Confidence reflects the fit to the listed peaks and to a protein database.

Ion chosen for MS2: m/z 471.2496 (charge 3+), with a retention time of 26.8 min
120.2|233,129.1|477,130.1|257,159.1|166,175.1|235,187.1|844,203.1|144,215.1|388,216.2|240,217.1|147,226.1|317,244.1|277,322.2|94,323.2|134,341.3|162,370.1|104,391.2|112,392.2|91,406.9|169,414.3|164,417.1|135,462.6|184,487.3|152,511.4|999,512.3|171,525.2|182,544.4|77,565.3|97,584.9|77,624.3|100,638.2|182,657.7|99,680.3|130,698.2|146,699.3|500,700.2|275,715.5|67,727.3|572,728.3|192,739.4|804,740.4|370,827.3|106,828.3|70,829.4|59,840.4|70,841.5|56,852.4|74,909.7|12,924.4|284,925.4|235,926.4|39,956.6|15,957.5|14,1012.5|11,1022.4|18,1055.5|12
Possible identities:
1. NEFPPKPDLQAR: secure
Modifications: none; Formula: C63H98N18O19; Error: +1.0 ppm; Matched intensity: 33%; Cleavages seen: 7 of 11; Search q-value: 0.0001; Source protein: Microtubule-associated tumor suppressor candidate 2 homolog (Mtus2, Q3UHD3); Species: Mus musculus; Observed mass: 1410.727 Da
Fragment ions:
120.2|233 "immonium F",129.1|477 "?",130.1|257 "?",159.1|166 "?",175.1|235 "y1",187.1|844 "?",203.1|144 "?",215.1|388 "?",216.2|240 "?",217.1|147 "?",226.1|317 "b2-H2O",244.1|277 "b2",322.2|94 "?",323.2|134 "?",341.3|162 "y6-H2O²⁺ or y9³⁺",370.1|104 "?",391.2|112 "b3",392.2|91 "?",406.9|169 "?",414.3|164 "y7²⁺",417.1|135 "?",462.6|184 "?",487.3|152 "y4",511.4|999 "y9²⁺",512.3|171 "?",525.2|182 "?",544.4|77 "?",565.3|97 "?",584.9|77 "y10²⁺",624.3|100 "?",638.2|182 "?",657.7|99 "?",680.3|130 "?",698.2|146 "?",699.3|500 "y6",700.2|275 "y6 M+1",715.5|67 "?",727.3|572 "?",728.3|192 "?",739.4|804 "?",740.4|370 "?",827.3|106 "?",828.3|70 "?",829.4|59 "?",840.4|70 "?",841.5|56 "?",852.4|74 "?",909.7|12 "?",924.4|284 "y8",925.4|235 "?",926.4|39 "?",956.6|15 "?",957.5|14 "?",1012.5|11 "?",1022.4|18 "?",1055.5|12 "?"

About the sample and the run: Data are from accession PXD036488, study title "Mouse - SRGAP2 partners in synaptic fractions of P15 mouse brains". This sample is of Mus musculus origin. Sample conditions: strain: Swiss; material: brain synaptic membrane fraction; time: postnatal day 15; extract: co-immunoprecipitation, on-bead tryptic digest. The proteins underwent trypsin digestion. Acquisition: HCD on Orbitrap Fusion. Fragment tolerance: 0.5 m/z.